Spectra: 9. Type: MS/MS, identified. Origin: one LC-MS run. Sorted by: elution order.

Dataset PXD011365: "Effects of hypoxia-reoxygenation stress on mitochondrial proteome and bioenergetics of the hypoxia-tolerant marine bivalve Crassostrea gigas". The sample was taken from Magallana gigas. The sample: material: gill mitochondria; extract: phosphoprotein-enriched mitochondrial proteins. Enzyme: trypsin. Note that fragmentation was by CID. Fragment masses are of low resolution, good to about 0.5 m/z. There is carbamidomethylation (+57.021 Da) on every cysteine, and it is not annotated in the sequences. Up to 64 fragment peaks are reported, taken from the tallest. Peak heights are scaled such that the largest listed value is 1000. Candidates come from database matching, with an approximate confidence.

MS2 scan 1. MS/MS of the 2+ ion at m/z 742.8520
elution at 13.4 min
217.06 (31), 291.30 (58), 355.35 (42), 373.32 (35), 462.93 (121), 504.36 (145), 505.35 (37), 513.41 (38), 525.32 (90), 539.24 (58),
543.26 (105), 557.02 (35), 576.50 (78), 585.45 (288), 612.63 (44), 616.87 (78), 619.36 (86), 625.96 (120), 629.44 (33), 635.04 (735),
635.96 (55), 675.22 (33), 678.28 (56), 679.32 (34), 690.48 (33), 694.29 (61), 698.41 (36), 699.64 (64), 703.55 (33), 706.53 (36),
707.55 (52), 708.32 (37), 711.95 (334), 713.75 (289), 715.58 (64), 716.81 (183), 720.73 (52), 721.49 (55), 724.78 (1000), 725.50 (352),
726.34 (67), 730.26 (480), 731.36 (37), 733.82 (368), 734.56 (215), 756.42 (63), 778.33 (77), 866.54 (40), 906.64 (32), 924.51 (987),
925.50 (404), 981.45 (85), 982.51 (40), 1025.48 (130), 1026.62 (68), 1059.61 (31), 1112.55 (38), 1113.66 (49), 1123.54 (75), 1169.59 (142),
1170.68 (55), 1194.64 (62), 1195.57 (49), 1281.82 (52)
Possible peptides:
1. SEVGSTPAHDAAASGK | 99%
Modifications: none | Bond coverage: 10 of 15 | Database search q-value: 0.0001 | Order taken from the database: S1-E2, P7-A8, S14-K16
Assignments:
217.06 (31) = b2, 291.30 (58) = y3, 355.35 (42) = n/a, 373.32 (35) = b4, 462.93 (121) = y10++, 504.36 (145) = y6, 505.35 (37) = y6 isotope, 513.41 (38) = y11++, 525.32 (90) = n/a, 539.24 (58) = n/a,
543.26 (105) = b6-H2O, 557.02 (35) = n/a, 576.50 (78) = n/a, 585.45 (288) = y13++, 612.63 (44) = n/a, 616.87 (78) = n/a, 619.36 (86) = y7, 625.96 (120) = y14-H2O++, 629.44 (33) = n/a, 635.04 (735) = y14++,
635.96 (55) = n/a, 675.22 (33) = n/a, 678.28 (56) = n/a, 679.32 (34) = n/a, 690.48 (33) = n/a, 694.29 (61) = n/a, 698.41 (36) = n/a, 699.64 (64) = n/a, 703.55 (33) = n/a, 706.53 (36) = n/a,
707.55 (52) = n/a, 708.32 (37) = n/a, 711.95 (334) = n/a, 713.75 (289) = n/a, 715.58 (64) = n/a, 716.81 (183) = n/a, 720.73 (52) = n/a, 721.49 (55) = n/a, 724.78 (1000) = n/a, 725.50 (352) = n/a,
726.34 (67) = n/a, 730.26 (480) = n/a, 731.36 (37) = n/a, 733.82 (368) = parent-H2O++, 734.56 (215) = n/a, 756.42 (63) = y8, 778.33 (77) = n/a, 866.54 (40) = b9, 906.64 (32) = n/a, 924.51 (987) = y10,
925.50 (404) = y10 isotope, 981.45 (85) = b10, 982.51 (40) = b10 isotope, 1025.48 (130) = y11, 1026.62 (68) = y11 isotope, 1059.61 (31) = n/a, 1112.55 (38) = y12, 1113.66 (49) = n/a, 1123.54 (75) = b12, 1169.59 (142) = y13,
1170.68 (55) = y13 isotope, 1194.64 (62) = b13, 1195.57 (49) = b13 isotope, 1281.82 (52) = n/a

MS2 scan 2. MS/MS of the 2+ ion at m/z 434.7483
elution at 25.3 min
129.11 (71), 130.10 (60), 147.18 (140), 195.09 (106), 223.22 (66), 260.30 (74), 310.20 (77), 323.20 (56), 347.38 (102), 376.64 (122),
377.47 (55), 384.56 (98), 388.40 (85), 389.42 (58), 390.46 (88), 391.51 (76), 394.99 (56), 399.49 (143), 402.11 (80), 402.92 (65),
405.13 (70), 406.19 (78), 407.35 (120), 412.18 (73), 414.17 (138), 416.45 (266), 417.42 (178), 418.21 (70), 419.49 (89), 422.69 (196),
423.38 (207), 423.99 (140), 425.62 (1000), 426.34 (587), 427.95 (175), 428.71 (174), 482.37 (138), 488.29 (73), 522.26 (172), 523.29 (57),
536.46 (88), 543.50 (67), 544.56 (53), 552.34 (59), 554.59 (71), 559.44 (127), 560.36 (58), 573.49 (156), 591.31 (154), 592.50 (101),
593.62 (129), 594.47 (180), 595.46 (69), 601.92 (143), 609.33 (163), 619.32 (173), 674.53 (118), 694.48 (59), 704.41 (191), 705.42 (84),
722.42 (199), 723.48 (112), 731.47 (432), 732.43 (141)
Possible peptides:
1. HGDIVSIK | 99%
Modifications: none | Bond coverage: 6 of 7 | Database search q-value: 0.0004 | Order taken from the database: I4-V5
Assignments:
129.11 (71) = y1-H2O, 130.10 (60) = n/a, 147.18 (140) = y1, 195.09 (106) = b2, 223.22 (66) = n/a, 260.30 (74) = y2, 310.20 (77) = b3, 323.20 (56) = n/a, 347.38 (102) = y3, 376.64 (122) = n/a,
377.47 (55) = n/a, 384.56 (98) = n/a, 388.40 (85) = n/a, 389.42 (58) = n/a, 390.46 (88) = n/a, 391.51 (76) = n/a, 394.99 (56) = n/a, 399.49 (143) = n/a, 402.11 (80) = n/a, 402.92 (65) = n/a,
405.13 (70) = b4-H2O, 406.19 (78) = n/a, 407.35 (120) = n/a, 412.18 (73) = n/a, 414.17 (138) = n/a, 416.45 (266) = n/a, 417.42 (178) = n/a, 418.21 (70) = n/a, 419.49 (89) = n/a, 422.69 (196) = n/a,
423.38 (207) = n/a, 423.99 (140) = n/a, 425.62 (1000) = parent-H2O++, 426.34 (587) = n/a, 427.95 (175) = n/a, 428.71 (174) = n/a, 482.37 (138) = n/a, 488.29 (73) = n/a, 522.26 (172) = b5, 523.29 (57) = b5 isotope,
536.46 (88) = n/a, 543.50 (67) = n/a, 544.56 (53) = n/a, 552.34 (59) = n/a, 554.59 (71) = n/a, 559.44 (127) = y5, 560.36 (58) = y5 isotope, 573.49 (156) = n/a, 591.31 (154) = b6-H2O, 592.50 (101) = n/a,
593.62 (129) = n/a, 594.47 (180) = n/a, 595.46 (69) = n/a, 601.92 (143) = n/a, 609.33 (163) = b6, 619.32 (173) = n/a, 674.53 (118) = y6, 694.48 (59) = a7, 704.41 (191) = b7-H2O, 705.42 (84) = b7-H2O isotope,
722.42 (199) = b7, 723.48 (112) = b7 isotope, 731.47 (432) = y7, 732.43 (141) = y7 isotope

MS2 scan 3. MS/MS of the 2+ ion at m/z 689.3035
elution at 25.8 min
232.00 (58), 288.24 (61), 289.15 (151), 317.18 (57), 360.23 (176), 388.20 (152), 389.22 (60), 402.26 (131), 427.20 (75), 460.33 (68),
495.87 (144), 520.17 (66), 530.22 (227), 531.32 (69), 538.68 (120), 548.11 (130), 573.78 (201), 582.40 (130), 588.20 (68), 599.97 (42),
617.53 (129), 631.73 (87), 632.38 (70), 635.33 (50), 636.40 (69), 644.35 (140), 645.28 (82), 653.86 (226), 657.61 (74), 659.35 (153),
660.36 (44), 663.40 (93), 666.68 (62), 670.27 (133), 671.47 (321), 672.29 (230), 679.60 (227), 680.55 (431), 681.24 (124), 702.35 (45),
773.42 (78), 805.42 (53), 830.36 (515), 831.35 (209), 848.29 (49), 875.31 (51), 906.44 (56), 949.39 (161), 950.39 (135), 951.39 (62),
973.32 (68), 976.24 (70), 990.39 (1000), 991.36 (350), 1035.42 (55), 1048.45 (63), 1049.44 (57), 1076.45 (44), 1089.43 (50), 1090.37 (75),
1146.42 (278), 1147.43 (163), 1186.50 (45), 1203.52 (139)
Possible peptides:
1. ACGVCGNEQNIR | 99%
Modifications: only the fixed ones | Bond coverage: 11 of 11 | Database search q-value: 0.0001 | Order taken from the database: none
Assignments:
232.00 (58) = b2, 288.24 (61) = y2, 289.15 (151) = b3, 317.18 (57) = n/a, 360.23 (176) = a4, 388.20 (152) = b4, 389.22 (60) = n/a, 402.26 (131) = y3, 427.20 (75) = n/a, 460.33 (68) = n/a,
495.87 (144) = y8++, 520.17 (66) = a5, 530.22 (227) = y4 or b5-H2O, 531.32 (69) = n/a, 538.68 (120) = n/a, 548.11 (130) = b5, 573.78 (201) = y10++, 582.40 (130) = n/a, 588.20 (68) = n/a, 599.97 (42) = n/a,
617.53 (129) = n/a, 631.73 (87) = n/a, 632.38 (70) = n/a, 635.33 (50) = n/a, 636.40 (69) = n/a, 644.35 (140) = n/a, 645.28 (82) = n/a, 653.86 (226) = y11++, 657.61 (74) = n/a, 659.35 (153) = y5,
660.36 (44) = y5 isotope, 663.40 (93) = n/a, 666.68 (62) = n/a, 670.27 (133) = n/a, 671.47 (321) = n/a, 672.29 (230) = n/a, 679.60 (227) = n/a, 680.55 (431) = parent-H2O++, 681.24 (124) = n/a, 702.35 (45) = b7-NH3,
773.42 (78) = y6, 805.42 (53) = n/a, 830.36 (515) = y7, 831.35 (209) = n/a, 848.29 (49) = b8, 875.31 (51) = n/a, 906.44 (56) = n/a, 949.39 (161) = n/a, 950.39 (135) = n/a, 951.39 (62) = n/a,
973.32 (68) = y8-NH3, 976.24 (70) = b9, 990.39 (1000) = y8, 991.36 (350) = y8 isotope, 1035.42 (55) = n/a, 1048.45 (63) = n/a, 1049.44 (57) = n/a, 1076.45 (44) = n/a, 1089.43 (50) = y9, 1090.37 (75) = b10,
1146.42 (278) = y10, 1147.43 (163) = y10 isotope, 1186.50 (45) = b11-NH3, 1203.52 (139) = b11

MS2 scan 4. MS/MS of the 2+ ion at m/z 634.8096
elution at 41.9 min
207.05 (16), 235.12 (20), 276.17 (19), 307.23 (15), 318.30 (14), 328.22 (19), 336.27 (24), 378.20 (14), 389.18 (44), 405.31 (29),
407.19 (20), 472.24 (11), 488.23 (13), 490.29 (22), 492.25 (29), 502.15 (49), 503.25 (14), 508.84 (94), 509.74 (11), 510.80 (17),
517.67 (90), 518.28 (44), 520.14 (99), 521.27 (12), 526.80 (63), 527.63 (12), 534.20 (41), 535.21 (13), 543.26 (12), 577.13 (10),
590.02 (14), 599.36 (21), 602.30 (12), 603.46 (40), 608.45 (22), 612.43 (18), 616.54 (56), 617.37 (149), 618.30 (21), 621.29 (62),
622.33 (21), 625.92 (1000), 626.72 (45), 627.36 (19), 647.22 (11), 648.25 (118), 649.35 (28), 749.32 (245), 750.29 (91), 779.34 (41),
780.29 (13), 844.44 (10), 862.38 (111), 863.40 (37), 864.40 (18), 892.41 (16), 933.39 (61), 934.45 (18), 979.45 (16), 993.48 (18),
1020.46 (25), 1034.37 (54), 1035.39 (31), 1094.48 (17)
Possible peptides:
1. AYTALTNEETR | 99%
Modifications: none | Bond coverage: 8 of 10 | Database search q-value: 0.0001 | Order taken from the database: E9-R11
Assignments:
207.05 (16) = n/a, 235.12 (20) = n/a, 276.17 (19) = n/a, 307.23 (15) = n/a, 318.30 (14) = n/a, 328.22 (19) = n/a, 336.27 (24) = n/a, 378.20 (14) = n/a, 389.18 (44) = b4-H2O, 405.31 (29) = y3,
407.19 (20) = n/a, 472.24 (11) = n/a, 488.23 (13) = n/a, 490.29 (22) = n/a, 492.25 (29) = a5, 502.15 (49) = b5-H2O, 503.25 (14) = b5-H2O isotope, 508.84 (94) = y9-H2O++, 509.74 (11) = n/a, 510.80 (17) = n/a,
517.67 (90) = y9++, 518.28 (44) = n/a, 520.14 (99) = b5, 521.27 (12) = b5 isotope, 526.80 (63) = n/a, 527.63 (12) = n/a, 534.20 (41) = y4, 535.21 (13) = y4 isotope, 543.26 (12) = n/a, 577.13 (10) = n/a,
590.02 (14) = n/a, 599.36 (21) = y10++, 602.30 (12) = n/a, 603.46 (40) = n/a, 608.45 (22) = n/a, 612.43 (18) = n/a, 616.54 (56) = n/a, 617.37 (149) = n/a, 618.30 (21) = n/a, 621.29 (62) = b6,
622.33 (21) = b6 isotope, 625.92 (1000) = parent-H2O++, 626.72 (45) = n/a, 627.36 (19) = n/a, 647.22 (11) = n/a, 648.25 (118) = y5, 649.35 (28) = y5 isotope, 749.32 (245) = y6, 750.29 (91) = y6 isotope, 779.34 (41) = n/a,
780.29 (13) = n/a, 844.44 (10) = n/a, 862.38 (111) = y7, 863.40 (37) = y7 isotope, 864.40 (18) = n/a, 892.41 (16) = n/a, 933.39 (61) = y8, 934.45 (18) = y8 isotope, 979.45 (16) = n/a, 993.48 (18) = n/a,
1020.46 (25) = n/a, 1034.37 (54) = y9, 1035.39 (31) = y9 isotope, 1094.48 (17) = n/a

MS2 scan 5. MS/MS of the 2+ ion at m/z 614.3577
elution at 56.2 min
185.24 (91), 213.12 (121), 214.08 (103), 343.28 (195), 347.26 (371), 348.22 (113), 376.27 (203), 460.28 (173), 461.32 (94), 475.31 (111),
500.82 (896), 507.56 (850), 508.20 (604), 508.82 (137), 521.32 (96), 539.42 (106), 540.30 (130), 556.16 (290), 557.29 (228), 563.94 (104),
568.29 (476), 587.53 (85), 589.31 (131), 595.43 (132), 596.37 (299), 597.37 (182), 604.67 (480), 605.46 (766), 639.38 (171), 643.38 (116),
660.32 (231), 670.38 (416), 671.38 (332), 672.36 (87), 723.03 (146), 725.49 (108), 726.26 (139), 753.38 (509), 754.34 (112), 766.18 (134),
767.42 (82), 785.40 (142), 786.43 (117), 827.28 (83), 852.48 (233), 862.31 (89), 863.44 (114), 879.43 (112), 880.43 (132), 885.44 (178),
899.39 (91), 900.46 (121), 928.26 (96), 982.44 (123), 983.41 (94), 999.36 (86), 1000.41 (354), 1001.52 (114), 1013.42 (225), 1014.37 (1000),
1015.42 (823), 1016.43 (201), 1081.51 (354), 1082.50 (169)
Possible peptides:
1. VIYVNAPQPVK | 99%
Modifications: none | Bond coverage: 8 of 10 | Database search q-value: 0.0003 | Order taken from the database: V1-I2, P7-Q8
Assignments:
185.24 (91) = n/a, 213.12 (121) = b2, 214.08 (103) = n/a, 343.28 (195) = y3, 347.26 (371) = n/a, 348.22 (113) = n/a, 376.27 (203) = b3, 460.28 (173) = n/a, 461.32 (94) = n/a, 475.31 (111) = b4,
500.82 (896) = n/a, 507.56 (850) = n/a, 508.20 (604) = y9++, 508.82 (137) = n/a, 521.32 (96) = n/a, 539.42 (106) = n/a, 540.30 (130) = n/a, 556.16 (290) = n/a, 557.29 (228) = n/a, 563.94 (104) = n/a,
568.29 (476) = y5, 587.53 (85) = n/a, 589.31 (131) = b5, 595.43 (132) = n/a, 596.37 (299) = n/a, 597.37 (182) = n/a, 604.67 (480) = n/a, 605.46 (766) = parent-H2O++, 639.38 (171) = y6, 643.38 (116) = b6-NH3,
660.32 (231) = b6, 670.38 (416) = n/a, 671.38 (332) = n/a, 672.36 (87) = n/a, 723.03 (146) = n/a, 725.49 (108) = n/a, 726.26 (139) = n/a, 753.38 (509) = y7, 754.34 (112) = y7 isotope, 766.18 (134) = n/a,
767.42 (82) = n/a, 785.40 (142) = n/a, 786.43 (117) = n/a, 827.28 (83) = n/a, 852.48 (233) = y8, 862.31 (89) = n/a, 863.44 (114) = n/a, 879.43 (112) = n/a, 880.43 (132) = n/a, 885.44 (178) = b8,
899.39 (91) = n/a, 900.46 (121) = n/a, 928.26 (96) = n/a, 982.44 (123) = b9, 983.41 (94) = b9 isotope, 999.36 (86) = n/a, 1000.41 (354) = n/a, 1001.52 (114) = n/a, 1013.42 (225) = n/a, 1014.37 (1000) = n/a,
1015.42 (823) = n/a, 1016.43 (201) = n/a, 1081.51 (354) = b10, 1082.50 (169) = b10 isotope

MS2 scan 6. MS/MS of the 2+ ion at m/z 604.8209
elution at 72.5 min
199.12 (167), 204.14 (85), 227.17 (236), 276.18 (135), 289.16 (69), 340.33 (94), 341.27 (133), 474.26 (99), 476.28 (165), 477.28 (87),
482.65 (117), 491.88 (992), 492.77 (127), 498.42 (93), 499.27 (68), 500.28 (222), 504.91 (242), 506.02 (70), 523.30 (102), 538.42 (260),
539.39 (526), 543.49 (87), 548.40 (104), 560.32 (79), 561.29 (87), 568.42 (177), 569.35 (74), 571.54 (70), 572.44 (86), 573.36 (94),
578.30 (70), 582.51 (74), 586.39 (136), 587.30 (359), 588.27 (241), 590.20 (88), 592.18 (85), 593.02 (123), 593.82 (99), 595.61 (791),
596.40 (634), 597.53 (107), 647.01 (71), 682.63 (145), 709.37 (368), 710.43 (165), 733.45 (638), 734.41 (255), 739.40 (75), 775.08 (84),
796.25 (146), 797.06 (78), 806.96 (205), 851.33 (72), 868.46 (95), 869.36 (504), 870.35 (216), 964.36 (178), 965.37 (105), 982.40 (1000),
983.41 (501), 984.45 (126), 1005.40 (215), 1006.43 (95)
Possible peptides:
1. IILCGEYGVGK | 99%
Modifications: only the fixed ones | Bond coverage: 6 of 10 | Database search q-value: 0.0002 | Order taken from the database: G5-E6, Y7-V9, G10-K11
Assignments:
199.12 (167) = a2, 204.14 (85) = y2, 227.17 (236) = b2, 276.18 (135) = n/a, 289.16 (69) = n/a, 340.33 (94) = b3, 341.27 (133) = n/a, 474.26 (99) = n/a, 476.28 (165) = n/a, 477.28 (87) = n/a,
482.65 (117) = n/a, 491.88 (992) = y9++, 492.77 (127) = n/a, 498.42 (93) = n/a, 499.27 (68) = n/a, 500.28 (222) = b4, 504.91 (242) = n/a, 506.02 (70) = n/a, 523.30 (102) = y5, 538.42 (260) = n/a,
539.39 (526) = b5-H2O or y10-H2O++, 543.49 (87) = n/a, 548.40 (104) = y10++, 560.32 (79) = n/a, 561.29 (87) = n/a, 568.42 (177) = n/a, 569.35 (74) = n/a, 571.54 (70) = n/a, 572.44 (86) = n/a, 573.36 (94) = n/a,
578.30 (70) = n/a, 582.51 (74) = n/a, 586.39 (136) = n/a, 587.30 (359) = n/a, 588.27 (241) = n/a, 590.20 (88) = n/a, 592.18 (85) = n/a, 593.02 (123) = n/a, 593.82 (99) = n/a, 595.61 (791) = parent-H2O++,
596.40 (634) = n/a, 597.53 (107) = n/a, 647.01 (71) = n/a, 682.63 (145) = n/a, 709.37 (368) = y7, 710.43 (165) = y7 isotope, 733.45 (638) = n/a, 734.41 (255) = n/a, 739.40 (75) = n/a, 775.08 (84) = n/a,
796.25 (146) = n/a, 797.06 (78) = n/a, 806.96 (205) = n/a, 851.33 (72) = y8-H2O, 868.46 (95) = n/a, 869.36 (504) = y8, 870.35 (216) = y8 isotope, 964.36 (178) = n/a, 965.37 (105) = n/a, 982.40 (1000) = y9,
983.41 (501) = y9 isotope, 984.45 (126) = n/a, 1005.40 (215) = b9, 1006.43 (95) = b9 isotope

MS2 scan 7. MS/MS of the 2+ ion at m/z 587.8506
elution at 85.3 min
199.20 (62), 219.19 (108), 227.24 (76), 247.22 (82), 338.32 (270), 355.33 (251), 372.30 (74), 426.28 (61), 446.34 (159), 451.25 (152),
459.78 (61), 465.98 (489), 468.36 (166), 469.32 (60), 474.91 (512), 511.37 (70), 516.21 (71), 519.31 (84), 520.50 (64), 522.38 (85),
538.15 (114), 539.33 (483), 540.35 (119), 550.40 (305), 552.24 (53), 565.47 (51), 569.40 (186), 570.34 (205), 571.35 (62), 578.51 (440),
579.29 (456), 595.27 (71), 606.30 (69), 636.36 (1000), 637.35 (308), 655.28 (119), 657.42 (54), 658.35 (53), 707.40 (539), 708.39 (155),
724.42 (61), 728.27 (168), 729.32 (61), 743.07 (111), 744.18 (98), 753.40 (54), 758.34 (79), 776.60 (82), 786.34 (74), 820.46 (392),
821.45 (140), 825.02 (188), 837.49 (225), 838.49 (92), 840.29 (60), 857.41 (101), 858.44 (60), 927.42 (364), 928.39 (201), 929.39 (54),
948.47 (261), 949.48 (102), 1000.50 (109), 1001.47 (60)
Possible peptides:
1. LIQLAGQLYR | 99%
Modifications: none | Bond coverage: 7 of 9 | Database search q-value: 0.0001 | Order taken from the database: G6-Q7
Assignments:
199.20 (62) = a2, 219.19 (108) = n/a, 227.24 (76) = b2, 247.22 (82) = n/a, 338.32 (270) = y2 or b3-NH3, 355.33 (251) = b3, 372.30 (74) = n/a, 426.28 (61) = n/a, 446.34 (159) = n/a, 451.25 (152) = y3 or b4-NH3,
459.78 (61) = n/a, 465.98 (489) = n/a, 468.36 (166) = b4, 469.32 (60) = b4 isotope, 474.91 (512) = y8++, 511.37 (70) = a5, 516.21 (71) = n/a, 519.31 (84) = n/a, 520.50 (64) = n/a, 522.38 (85) = b5-NH3,
538.15 (114) = n/a, 539.33 (483) = b5, 540.35 (119) = b5 isotope, 550.40 (305) = n/a, 552.24 (53) = n/a, 565.47 (51) = n/a, 569.40 (186) = n/a, 570.34 (205) = n/a, 571.35 (62) = n/a, 578.51 (440) = n/a,
579.29 (456) = n/a, 595.27 (71) = n/a, 606.30 (69) = n/a, 636.36 (1000) = y5, 637.35 (308) = y5 isotope, 655.28 (119) = n/a, 657.42 (54) = n/a, 658.35 (53) = n/a, 707.40 (539) = y6, 708.39 (155) = y6 isotope,
724.42 (61) = b7, 728.27 (168) = n/a, 729.32 (61) = n/a, 743.07 (111) = n/a, 744.18 (98) = n/a, 753.40 (54) = n/a, 758.34 (79) = n/a, 776.60 (82) = n/a, 786.34 (74) = n/a, 820.46 (392) = y7,
821.45 (140) = y7 isotope, 825.02 (188) = n/a, 837.49 (225) = b8, 838.49 (92) = b8 isotope, 840.29 (60) = n/a, 857.41 (101) = n/a, 858.44 (60) = n/a, 927.42 (364) = n/a, 928.39 (201) = n/a, 929.39 (54) = n/a,
948.47 (261) = y8, 949.48 (102) = y8 isotope, 1000.50 (109) = b9, 1001.47 (60) = b9 isotope

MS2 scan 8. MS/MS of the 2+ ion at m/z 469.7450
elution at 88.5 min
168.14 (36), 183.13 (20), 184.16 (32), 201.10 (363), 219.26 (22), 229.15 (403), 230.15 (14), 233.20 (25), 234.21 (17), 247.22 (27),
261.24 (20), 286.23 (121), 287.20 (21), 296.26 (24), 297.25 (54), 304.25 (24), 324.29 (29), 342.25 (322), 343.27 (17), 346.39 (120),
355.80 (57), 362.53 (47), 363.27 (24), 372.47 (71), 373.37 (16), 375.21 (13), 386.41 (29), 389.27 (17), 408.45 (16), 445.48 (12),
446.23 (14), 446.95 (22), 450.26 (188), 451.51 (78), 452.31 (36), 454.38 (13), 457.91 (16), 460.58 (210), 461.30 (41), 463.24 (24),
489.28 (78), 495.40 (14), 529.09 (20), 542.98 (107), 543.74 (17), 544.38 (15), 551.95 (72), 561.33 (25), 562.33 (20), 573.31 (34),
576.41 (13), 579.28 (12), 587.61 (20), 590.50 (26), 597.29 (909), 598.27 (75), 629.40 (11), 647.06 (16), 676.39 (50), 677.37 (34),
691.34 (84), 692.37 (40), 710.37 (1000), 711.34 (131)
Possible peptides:
1. DLLFSTDK | 99%
Modifications: none | Bond coverage: 5 of 7 | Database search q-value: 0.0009 | Order taken from the database: D1-L2, D7-K8
Assignments:
168.14 (36) = n/a, 183.13 (20) = n/a, 184.16 (32) = n/a, 201.10 (363) = a2, 219.26 (22) = n/a, 229.15 (403) = b2, 230.15 (14) = n/a, 233.20 (25) = n/a, 234.21 (17) = n/a, 247.22 (27) = n/a,
261.24 (20) = n/a, 286.23 (121) = n/a, 287.20 (21) = n/a, 296.26 (24) = n/a, 297.25 (54) = n/a, 304.25 (24) = n/a, 324.29 (29) = b3-H2O, 342.25 (322) = b3, 343.27 (17) = n/a, 346.39 (120) = n/a,
355.80 (57) = n/a, 362.53 (47) = n/a, 363.27 (24) = y3, 372.47 (71) = n/a, 373.37 (16) = n/a, 375.21 (13) = n/a, 386.41 (29) = n/a, 389.27 (17) = n/a, 408.45 (16) = n/a, 445.48 (12) = n/a,
446.23 (14) = n/a, 446.95 (22) = n/a, 450.26 (188) = y4, 451.51 (78) = n/a, 452.31 (36) = n/a, 454.38 (13) = n/a, 457.91 (16) = n/a, 460.58 (210) = parent-H2O++, 461.30 (41) = n/a, 463.24 (24) = n/a,
489.28 (78) = b4, 495.40 (14) = n/a, 529.09 (20) = n/a, 542.98 (107) = n/a, 543.74 (17) = n/a, 544.38 (15) = n/a, 551.95 (72) = n/a, 561.33 (25) = n/a, 562.33 (20) = n/a, 573.31 (34) = n/a,
576.41 (13) = n/a, 579.28 (12) = n/a, 587.61 (20) = n/a, 590.50 (26) = n/a, 597.29 (909) = y5, 598.27 (75) = y5 isotope, 629.40 (11) = n/a, 647.06 (16) = n/a, 676.39 (50) = n/a, 677.37 (34) = b6,
691.34 (84) = n/a, 692.37 (40) = n/a, 710.37 (1000) = y6, 711.34 (131) = y6 isotope

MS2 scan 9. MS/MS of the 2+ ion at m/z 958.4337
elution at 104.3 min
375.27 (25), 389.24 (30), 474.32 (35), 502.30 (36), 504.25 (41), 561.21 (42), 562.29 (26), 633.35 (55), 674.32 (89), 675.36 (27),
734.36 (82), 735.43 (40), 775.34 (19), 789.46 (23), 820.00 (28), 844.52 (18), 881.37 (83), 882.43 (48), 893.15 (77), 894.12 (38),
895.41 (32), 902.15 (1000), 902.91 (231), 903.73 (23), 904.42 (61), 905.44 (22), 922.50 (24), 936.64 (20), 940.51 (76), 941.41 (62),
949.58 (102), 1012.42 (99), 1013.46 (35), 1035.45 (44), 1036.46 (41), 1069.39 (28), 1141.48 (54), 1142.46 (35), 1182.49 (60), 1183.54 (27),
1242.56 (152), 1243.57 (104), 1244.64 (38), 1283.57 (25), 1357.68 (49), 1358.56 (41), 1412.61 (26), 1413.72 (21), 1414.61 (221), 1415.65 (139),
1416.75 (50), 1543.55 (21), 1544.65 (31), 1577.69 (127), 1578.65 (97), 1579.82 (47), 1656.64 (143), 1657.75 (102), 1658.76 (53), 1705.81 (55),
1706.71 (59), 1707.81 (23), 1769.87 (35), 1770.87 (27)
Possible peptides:
1. IPGAYGDTEMFTEEDIK | 99%
Modifications: none | Bond coverage: 15 of 16 | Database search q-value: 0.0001 | Order taken from the database: G3-A4
Assignments:
375.27 (25) = y3, 389.24 (30) = n/a, 474.32 (35) = a5, 502.30 (36) = b5, 504.25 (41) = y4, 561.21 (42) = n/a, 562.29 (26) = n/a, 633.35 (55) = y5, 674.32 (89) = b7, 675.36 (27) = b7 isotope,
734.36 (82) = y6, 735.43 (40) = y6 isotope, 775.34 (19) = b8, 789.46 (23) = y13++, 820.00 (28) = n/a, 844.52 (18) = n/a, 881.37 (83) = y7, 882.43 (48) = y7 isotope, 893.15 (77) = n/a, 894.12 (38) = n/a,
895.41 (32) = n/a, 902.15 (1000) = y16++, 902.91 (231) = n/a, 903.73 (23) = n/a, 904.42 (61) = b9, 905.44 (22) = b9 isotope, 922.50 (24) = n/a, 936.64 (20) = n/a, 940.51 (76) = n/a, 941.41 (62) = n/a,
949.58 (102) = parent-H2O++, 1012.42 (99) = y8, 1013.46 (35) = y8 isotope, 1035.45 (44) = b10, 1036.46 (41) = n/a, 1069.39 (28) = n/a, 1141.48 (54) = y9, 1142.46 (35) = y9 isotope, 1182.49 (60) = b11, 1183.54 (27) = b11 isotope,
1242.56 (152) = y10, 1243.57 (104) = y10 isotope, 1244.64 (38) = n/a, 1283.57 (25) = b12, 1357.68 (49) = y11, 1358.56 (41) = y11 isotope, 1412.61 (26) = b13, 1413.72 (21) = b13 isotope, 1414.61 (221) = y12, 1415.65 (139) = y12 isotope,
1416.75 (50) = n/a, 1543.55 (21) = n/a, 1544.65 (31) = n/a, 1577.69 (127) = y13, 1578.65 (97) = y13 isotope, 1579.82 (47) = n/a, 1656.64 (143) = b15, 1657.75 (102) = b15 isotope, 1658.76 (53) = n/a, 1705.81 (55) = y15,
1706.71 (59) = y15 isotope, 1707.81 (23) = n/a, 1769.87 (35) = b16, 1770.87 (27) = b16 isotope